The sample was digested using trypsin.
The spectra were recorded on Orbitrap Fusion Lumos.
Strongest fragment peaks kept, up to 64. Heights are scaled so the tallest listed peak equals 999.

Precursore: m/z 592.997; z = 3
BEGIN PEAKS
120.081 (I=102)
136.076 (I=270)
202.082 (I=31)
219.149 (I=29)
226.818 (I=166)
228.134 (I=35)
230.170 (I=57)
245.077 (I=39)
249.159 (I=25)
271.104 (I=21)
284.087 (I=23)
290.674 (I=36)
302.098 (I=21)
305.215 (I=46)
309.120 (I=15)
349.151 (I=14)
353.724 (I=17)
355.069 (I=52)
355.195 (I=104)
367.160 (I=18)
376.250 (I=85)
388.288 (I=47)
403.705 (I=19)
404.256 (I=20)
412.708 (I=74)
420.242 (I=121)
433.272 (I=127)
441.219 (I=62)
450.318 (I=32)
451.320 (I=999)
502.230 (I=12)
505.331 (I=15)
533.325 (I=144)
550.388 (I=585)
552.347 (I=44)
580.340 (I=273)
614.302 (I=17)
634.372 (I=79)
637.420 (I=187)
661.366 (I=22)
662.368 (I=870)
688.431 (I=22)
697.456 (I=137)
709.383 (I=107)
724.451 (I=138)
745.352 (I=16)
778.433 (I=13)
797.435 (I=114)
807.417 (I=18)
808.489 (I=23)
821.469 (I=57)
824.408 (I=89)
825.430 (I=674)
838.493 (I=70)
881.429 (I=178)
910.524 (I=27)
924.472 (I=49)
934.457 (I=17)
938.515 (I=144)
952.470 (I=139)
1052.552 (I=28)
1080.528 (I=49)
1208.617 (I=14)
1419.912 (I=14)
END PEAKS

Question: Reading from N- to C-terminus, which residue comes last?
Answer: Lysine, symbol K.

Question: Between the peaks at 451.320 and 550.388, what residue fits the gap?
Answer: Taking the difference yields 99.068, in agreement with valine (V), residue mass 99.068.

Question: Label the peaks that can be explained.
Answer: [(451.32, "y1"), (550.39, "y2"), (697.46, "y3"), (376.25, "b1"), (433.27, "b2"), (580.34, "b3"), (709.38, "b4"), (824.41, "b5"), (881.43, "b6"), (952.47, "b7"), (1080.53, "b8"), (808.49, "y4-NH3"), (934.46, "b7-H2O"), (552.35, "a3"), (924.47, "a7"), (245.08, "int EN(+0.98)"), (284.09, "int EN(+0.98)G-H2O"), (302.10, "int EN(+0.98)G"), (120.08, "immonium F"), (305.22, "whole tag")]

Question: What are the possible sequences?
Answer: (+304.21)-AGFEN(+0.98)GAQFVK(+304.21)
Probability correct: 99%

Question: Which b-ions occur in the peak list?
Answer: b1, b2, b3, b4, b5, b6, b7 and b8.

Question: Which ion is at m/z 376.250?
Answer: It is b1 at m/z 376.250: the first residue (A), charge 1+.

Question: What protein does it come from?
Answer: Large ribosomal subunit protein uL3 (rplC, Q6MJ15), residues 85 to 95.

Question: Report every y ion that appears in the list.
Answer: y1, y2 and y3.